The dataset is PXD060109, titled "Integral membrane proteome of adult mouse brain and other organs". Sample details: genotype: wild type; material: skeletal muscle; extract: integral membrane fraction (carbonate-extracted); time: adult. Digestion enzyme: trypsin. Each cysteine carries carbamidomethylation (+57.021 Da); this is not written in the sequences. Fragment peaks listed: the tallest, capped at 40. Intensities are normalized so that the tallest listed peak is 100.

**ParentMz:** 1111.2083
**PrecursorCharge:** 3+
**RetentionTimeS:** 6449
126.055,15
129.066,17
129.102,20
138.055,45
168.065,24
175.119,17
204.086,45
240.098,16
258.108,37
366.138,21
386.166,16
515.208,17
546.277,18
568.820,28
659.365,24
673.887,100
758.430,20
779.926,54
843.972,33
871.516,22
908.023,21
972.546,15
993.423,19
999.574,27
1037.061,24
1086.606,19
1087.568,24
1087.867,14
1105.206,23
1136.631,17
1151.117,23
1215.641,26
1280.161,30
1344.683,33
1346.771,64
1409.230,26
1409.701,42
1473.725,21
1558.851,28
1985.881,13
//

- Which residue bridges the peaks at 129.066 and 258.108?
  Delta = 129.042; match: glutamate (E) (residue mass 129.043).

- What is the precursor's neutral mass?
  That works out to 3330.603 Da: (m/z − 1.00728) × 3.

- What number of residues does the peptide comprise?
  It has 28 residues.

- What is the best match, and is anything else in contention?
  AGEQEEEEEEVEEKKPDPLHQLVLHFSR (confident)

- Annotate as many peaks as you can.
  y1 +R: 175.12
y4 +HFS: 546.28
y5 +L: 659.37
y6 +V: 758.43
y7 +L: 871.52
y8 +Q: 999.57
y9 +H: 1136.63
y9++: 568.82
y11 +PL: 1346.77
y11++: 673.89
y13 +PD: 1558.85
y13++: 779.93
y14++ +K: 843.97
y15++ +K: 908.02
y16++ +E: 972.55
y17++ +E: 1037.06
y18++ +V: 1086.61
y19++ +E: 1151.12
y20++ +E: 1215.64
y21++ +E: 1280.16
y22++ +E: 1344.68
y24++ +EE: 1473.73
b2 +AG: 129.07
b3 +E: 258.11
b4 +Q: 386.17
b5 +E: 515.21
b17++: 993.42
b3-H2O: 240.10
p-H2O+++: 1105.21

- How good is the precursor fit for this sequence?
  Compared with the calculated m/z (1111.2074), the error amounts to +0.8 ppm.

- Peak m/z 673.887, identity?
  m/z 673.887 is y11++: the last 11 residues (PLHQLVLHFSR), charge 2+.

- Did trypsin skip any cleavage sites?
  The sequence shows 1: after K14.

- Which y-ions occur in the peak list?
  y1, y4, y5, y6, y7, y8, y9, y11, y13, y14, y15, y16, y17, y18, y19, y20, y21, y22 and y24.